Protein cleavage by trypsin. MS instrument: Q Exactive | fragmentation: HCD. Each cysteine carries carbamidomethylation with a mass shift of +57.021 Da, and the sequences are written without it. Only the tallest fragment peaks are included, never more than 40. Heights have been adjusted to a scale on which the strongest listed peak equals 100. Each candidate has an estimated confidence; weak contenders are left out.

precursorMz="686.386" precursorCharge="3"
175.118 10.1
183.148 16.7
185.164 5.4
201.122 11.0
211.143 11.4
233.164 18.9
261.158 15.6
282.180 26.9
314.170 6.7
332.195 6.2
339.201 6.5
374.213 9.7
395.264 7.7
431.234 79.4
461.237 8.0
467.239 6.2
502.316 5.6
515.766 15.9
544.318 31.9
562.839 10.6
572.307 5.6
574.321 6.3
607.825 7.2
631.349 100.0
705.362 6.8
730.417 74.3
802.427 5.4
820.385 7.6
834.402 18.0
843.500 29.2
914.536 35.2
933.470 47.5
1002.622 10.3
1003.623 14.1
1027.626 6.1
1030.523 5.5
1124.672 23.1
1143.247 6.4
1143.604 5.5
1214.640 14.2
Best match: FLAELMEVPIAIVSLGAQR (prob. 99%)
Mods: none | Molecular formula: C94H157N23O26S | Cleavages seen: 16 of 18 | Precursor neutral mass: 2056.136 Da
Labelled peaks:
m/z 175.118: y1+
m/z 183.148: PI-CO internal
m/z 201.122: SL internal
m/z 211.143: PI internal
m/z 233.164: a2+
m/z 261.158: b2+
m/z 282.180: PIA internal
m/z 314.170: LAE internal
m/z 332.195: b3+
m/z 374.213: y3+
m/z 395.264: PIAI internal
m/z 431.234: y4+
m/z 461.237: b4+
m/z 544.318: y5+
m/z 562.839: y11++
m/z 574.321: b5+
m/z 631.349: y6+
m/z 705.362: b6+
m/z 730.417: y7+
m/z 834.402: b7+
m/z 843.500: y8+
m/z 914.536: y9+
m/z 933.470: b8+
m/z 1027.626: y10+
m/z 1030.523: b9+
m/z 1124.672: y11+
m/z 1143.604: b10+
m/z 1214.640: b11+